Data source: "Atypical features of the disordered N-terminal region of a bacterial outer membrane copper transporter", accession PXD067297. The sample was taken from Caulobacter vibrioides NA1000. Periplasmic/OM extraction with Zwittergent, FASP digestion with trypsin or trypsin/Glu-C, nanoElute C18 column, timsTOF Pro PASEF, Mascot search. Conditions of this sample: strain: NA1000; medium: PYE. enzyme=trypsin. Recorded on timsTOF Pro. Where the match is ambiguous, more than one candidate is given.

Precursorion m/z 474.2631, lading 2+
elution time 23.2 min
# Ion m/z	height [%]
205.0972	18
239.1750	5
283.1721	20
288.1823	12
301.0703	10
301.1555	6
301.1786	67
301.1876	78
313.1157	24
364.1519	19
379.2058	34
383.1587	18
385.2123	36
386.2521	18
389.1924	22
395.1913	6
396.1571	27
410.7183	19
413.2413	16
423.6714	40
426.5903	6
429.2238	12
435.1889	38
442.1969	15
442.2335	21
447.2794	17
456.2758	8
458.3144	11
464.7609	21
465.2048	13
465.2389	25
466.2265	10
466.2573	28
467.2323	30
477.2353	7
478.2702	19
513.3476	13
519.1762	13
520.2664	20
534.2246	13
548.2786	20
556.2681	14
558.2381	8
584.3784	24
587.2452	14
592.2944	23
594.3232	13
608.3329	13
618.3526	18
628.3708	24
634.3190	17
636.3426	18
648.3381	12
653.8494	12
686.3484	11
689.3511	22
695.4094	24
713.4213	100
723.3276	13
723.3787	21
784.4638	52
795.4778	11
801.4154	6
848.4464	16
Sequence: YAEALVPGK, probability 99%
Modifications: none
Protein match: TonB-dependent receptor (CCNA_03023, A0A0H3CAJ6)
Residues: 496-504
Organism: Caulobacter vibrioides
Specificity: one end was not made by the enzyme
Residues whose order the peaks leave open: P7-G8
Peaks accounted for:
301.1876,y(3) +PGK
513.3476,y(5) +LV
584.3784,y(6) +A
713.4213,y(7) +E
784.4638,y(8) +A
364.1519,b(3) +YAE
435.1889,b(4) +A
548.2786,b(5) +L
801.4154,b(8) +VPG
695.4094,y(7)-H2O
385.2123,int AEAL
413.2413,int EALV